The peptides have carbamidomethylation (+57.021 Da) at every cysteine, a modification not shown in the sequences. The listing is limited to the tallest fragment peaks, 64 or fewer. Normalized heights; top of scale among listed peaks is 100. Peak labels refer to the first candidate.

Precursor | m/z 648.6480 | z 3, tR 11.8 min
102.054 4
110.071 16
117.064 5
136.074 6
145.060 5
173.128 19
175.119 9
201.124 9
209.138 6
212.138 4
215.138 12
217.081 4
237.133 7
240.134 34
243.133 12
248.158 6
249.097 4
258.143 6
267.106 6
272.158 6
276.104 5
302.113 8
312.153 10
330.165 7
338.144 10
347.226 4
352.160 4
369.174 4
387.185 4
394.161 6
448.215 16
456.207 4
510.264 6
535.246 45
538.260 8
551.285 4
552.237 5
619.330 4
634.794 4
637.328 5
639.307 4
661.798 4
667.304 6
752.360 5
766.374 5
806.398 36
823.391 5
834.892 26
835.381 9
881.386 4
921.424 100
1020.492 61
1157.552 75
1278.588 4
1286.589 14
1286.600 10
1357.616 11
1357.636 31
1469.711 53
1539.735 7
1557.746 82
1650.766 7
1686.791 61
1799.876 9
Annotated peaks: 102.054 (Imm-E), 110.071 (Imm-H), 117.064 (a2+), 145.060 (b2+), 173.128 (int SL-CO), 175.119 (y1+), 201.124 (int SL), 209.138 (int HV-CO), 215.138 (int LE-CO), 217.081 (int ES), 237.133 (int HV), 240.134 (b3-H2O+), 243.133 (int LE), 249.097 (int EH-H2O), 258.143 (b3+), 267.106 (int EH), 272.158 (int SIA), 312.153 (int SLE-H2O), 330.165 (int SLE), 338.144 (int AEH), 352.160 (int HVD), 369.174 (b4-H2O+), 387.185 (b4+), 448.215 (y4+), 456.207 (b5-H2O+), 535.246 (y5+), 634.794 (y12-H2O++), 806.398 (y8+), 834.892 (y16-H2O++), 835.381 (y16-NH3++), 921.424 (y9+), 1020.492 (y10+), 1157.552 (y11+), 1278.588 (b13-H2O+), 1286.600 (y12+), 1357.636 (y13+), 1539.735 (y15-H2O+), 1557.746 (y15+), 1686.791 (y16+), 1799.876 (y17+)
Leading candidate: GSLESIAEHVDASLSGSER [very strong]
Modified residues: none
Calculated monoisotopic mass: 1942.9232 Da
Share of listed intensity explained: 81%
Bond coverage: 12 of 18
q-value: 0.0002
Observed mass: 1942.922 Da

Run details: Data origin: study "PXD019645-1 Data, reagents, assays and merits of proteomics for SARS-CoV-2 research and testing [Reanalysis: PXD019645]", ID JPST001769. Digest: trypsin. The data come from Orbitrap Fusion Lumos.